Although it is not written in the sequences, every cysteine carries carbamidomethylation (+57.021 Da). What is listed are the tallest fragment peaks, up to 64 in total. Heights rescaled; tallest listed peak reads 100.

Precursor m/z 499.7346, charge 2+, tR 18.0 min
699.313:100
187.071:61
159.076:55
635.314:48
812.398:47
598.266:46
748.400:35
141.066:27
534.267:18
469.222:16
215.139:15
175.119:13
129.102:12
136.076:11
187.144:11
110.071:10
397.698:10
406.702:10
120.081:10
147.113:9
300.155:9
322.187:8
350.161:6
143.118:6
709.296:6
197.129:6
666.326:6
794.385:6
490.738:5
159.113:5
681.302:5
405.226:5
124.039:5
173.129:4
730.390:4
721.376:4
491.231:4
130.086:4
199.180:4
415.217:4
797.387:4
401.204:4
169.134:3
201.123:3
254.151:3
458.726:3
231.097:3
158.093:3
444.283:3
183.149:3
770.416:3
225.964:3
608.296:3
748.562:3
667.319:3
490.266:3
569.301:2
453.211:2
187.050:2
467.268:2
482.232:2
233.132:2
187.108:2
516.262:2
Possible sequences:
1) GELTEM(+15.99)FR | firm
Chemical formula: C42H67N11O15S
Theoretical neutral mass: 997.4539 Da
Explained intensity: 74%
Bonds covered: 6 of 7
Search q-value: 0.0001
Observed mass: 997.455 Da
Marked peaks: 699.313 -> y5, 187.071 -> b2, 159.076 -> a2, 635.314 -> y5-CH4SO, 812.398 -> y6, 598.266 -> y4, 748.400 -> y6-CH4SO, 534.267 -> y4-CH4SO, 469.222 -> y3, 215.139 -> internal-LT, 175.119 -> y1, 187.144 -> internal-LT-CO, 397.698 -> y6-H2O++, 406.702 -> y6++, 120.081 -> imm. F, 300.155 -> b3, 322.187 -> y2, 350.161 -> y5++, 197.129 -> internal-LT-H2O, 794.385 -> y6-H2O, 681.302 -> y5-H2O, 405.226 -> y3-CH4SO, 401.204 -> b4, 231.097 -> internal-TE, 158.093 -> y1-NH3

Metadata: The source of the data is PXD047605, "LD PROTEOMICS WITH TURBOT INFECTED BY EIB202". The sample analysed here came from Scophthalmus maximus. Conditions of this sample: material: liver lipid droplets; time: 48 hours post-injection; treatment: PBS injection (control). Proteins were digested with trypsin. The measurements used Q Exactive HF as the mass spectrometer and HCD for fragmentation.